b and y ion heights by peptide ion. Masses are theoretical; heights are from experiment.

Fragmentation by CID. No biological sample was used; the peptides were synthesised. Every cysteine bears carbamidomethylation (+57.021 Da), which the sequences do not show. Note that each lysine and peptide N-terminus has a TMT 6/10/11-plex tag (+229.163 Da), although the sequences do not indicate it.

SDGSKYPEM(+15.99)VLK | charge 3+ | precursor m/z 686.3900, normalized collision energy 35
(376.276,20) y1
(432.229,40) b2
(489.251,20) b3
(548.806,100) b6^2+
(661.853,40) b8^2+
(735.464,20) y4
(813.470,80) y10^2+
(961.559,20) y6

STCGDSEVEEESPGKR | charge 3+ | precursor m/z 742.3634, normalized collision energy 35
(266.692,1) y2^2+
(317.202,8) b1
(343.729,17) y4^2+
(387.245,100) y5^2+
(418.250,5) b2
(451.766,34) y6^2+
(516.288,72) y7^2+
(532.377,3) y2
(578.281,11) b3
(580.809,5) y8^2+
(630.343,42) y9^2+
(635.302,6) b4
(686.451,22) y4
(694.865,9) y10^2+
(738.381,6) y11^2+
(750.329,70) b5
(773.483,32) y5
(795.894,5) y12^2+
(824.405,19) y13^2+
(837.361,8) b6
(902.526,8) y6
(904.420,23) y14^2+
(954.944,30) y15^2+
(966.404,42) b7
(1025.986,32) b15^2+
(1031.568,11) y7
(1065.472,23) b8
(1160.611,14) y8
(1194.515,41) b9
(1323.557,25) b10
(1388.722,2) y10
(1452.600,34) b11
(1475.754,4) y11
(1539.632,7) b12
(1590.781,1) y12
(1647.802,3) y13

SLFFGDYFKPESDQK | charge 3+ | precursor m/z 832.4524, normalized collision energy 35
(317.202,5) b1
(376.276,5) y1
(430.286,9) b2
(466.748,2) y6^2+
(504.334,48) y2
(577.355,11) b3
(619.361,2) y3
(645.377,14) y7^2+
(706.393,14) y4
(718.911,7) y8^2+
(724.423,8) b4
(781.445,11) b5
(782.434,57) b9^2+
(800.443,66) y9^2+
(857.956,2) y10^2+
(886.467,8) y11^2+
(895.482,13) b11^2+
(896.472,65) b6
(932.489,60) y6
(938.998,3) b12^2+
(960.001,18) y12^2+
(996.511,100) b13^2+
(1033.535,19) y13^2+
(1059.535,6) b7
(1060.541,9) b14^2+
(1090.077,11) y14^2+
(1206.603,7) b8
(1289.747,2) y7
(1563.861,4) b9
(1599.878,1) y9
(1992.016,1) b13

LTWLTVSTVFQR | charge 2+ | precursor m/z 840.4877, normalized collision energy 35
(303.178,1) y2
(343.254,62) b1
(369.201,1) y6^2+
(418.735,11) y7^2+
(444.302,35) b2
(450.246,8) y3
(469.259,3) y8^2+
(525.801,3) y9^2+
(549.314,8) y4
(618.840,4) y10^2+
(630.381,46) b3
(650.362,22) y5
(737.394,32) y6
(743.465,57) b4
(844.513,10) b5
(937.510,62) y8
(943.581,18) b6
(1030.613,19) b7
(1050.594,52) y9
(1131.661,13) b8
(1230.729,8) b9
(1236.674,46) y10
(1337.721,100) y11
(1377.798,10) b10
(1505.857,15) b11

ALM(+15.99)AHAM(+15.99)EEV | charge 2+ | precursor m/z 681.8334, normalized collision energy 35
(385.215,3) b5^2+
(420.734,14) b6^2+
(494.251,34) b7^2+
(523.207,7) y4
(558.773,55) b8^2+
(561.327,3) b3
(594.244,7) y5
(623.294,100) b9^2+
(632.364,28) b4
(731.303,7) y6
(769.423,21) b5
(840.460,14) b6

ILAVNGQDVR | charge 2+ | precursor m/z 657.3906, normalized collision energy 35
(274.187,69) y2
(343.254,15) b1
(344.672,1) y6^2+
(456.338,12) b2
(527.375,16) b3
(574.294,4) y5
(626.444,17) b4
(688.337,7) y6
(740.487,6) b5
(787.406,8) y7
(797.508,2) b6
(858.443,12) y8
(925.567,4) b7
(971.527,25) y9
(1040.594,100) b8
(1139.662,6) b9